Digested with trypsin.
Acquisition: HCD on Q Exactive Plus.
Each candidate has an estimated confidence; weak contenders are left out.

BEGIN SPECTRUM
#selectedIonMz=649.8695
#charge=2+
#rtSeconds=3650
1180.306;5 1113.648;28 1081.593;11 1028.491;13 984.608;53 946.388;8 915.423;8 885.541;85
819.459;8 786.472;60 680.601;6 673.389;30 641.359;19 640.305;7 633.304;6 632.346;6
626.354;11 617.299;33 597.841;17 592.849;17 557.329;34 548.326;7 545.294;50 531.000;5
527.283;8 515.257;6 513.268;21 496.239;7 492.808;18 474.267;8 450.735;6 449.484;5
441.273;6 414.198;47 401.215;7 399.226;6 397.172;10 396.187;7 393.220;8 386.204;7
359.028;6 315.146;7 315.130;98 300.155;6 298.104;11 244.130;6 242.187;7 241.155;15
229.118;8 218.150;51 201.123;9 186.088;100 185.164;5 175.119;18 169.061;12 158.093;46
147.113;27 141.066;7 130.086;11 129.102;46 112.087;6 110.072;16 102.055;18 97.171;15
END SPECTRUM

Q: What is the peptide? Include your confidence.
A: NAEVVLKPTEAK
ID confidence: 99%
Next best: nothing close

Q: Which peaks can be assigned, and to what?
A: b_2 (186.088), b_3 (315.130), y_8 (885.541), y_7 (786.472), y_9 (984.608), y_2 (218.150), y_5 (545.294), b_4 (414.198), a_2 (158.093), y_1-18 (129.102), y_10(2+) (557.329), y_6 (673.389), y_10 (1113.648), y_1 (147.113), b_5 (513.268), prec-17(2+) (641.359), y_9(2+) (492.808), imm E (102.055), y_11(2+) (592.849), b_2-17 (169.061), b_6 (626.354), y_1-17 (130.086), b_10 (1081.593), b_3-17 (298.104), b_4-17 (397.172), y_2-17 (201.123), internal EV (229.118), y_5-18 (527.283), b_4-18 (396.187), b_5-17 (496.239), y_10-18(2+) (548.326), a_4 (386.204), internal LK (242.187), internal AEV (300.155), internal EVVL (441.273), internal AEVV (399.226)

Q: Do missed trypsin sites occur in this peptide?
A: No site was missed.

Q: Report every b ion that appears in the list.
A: b2, b3, b4, b5, b6 and b10.

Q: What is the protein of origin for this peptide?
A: Tripeptidyl-peptidase 2 (TppII, Q9V6K1), residues 906 to 917.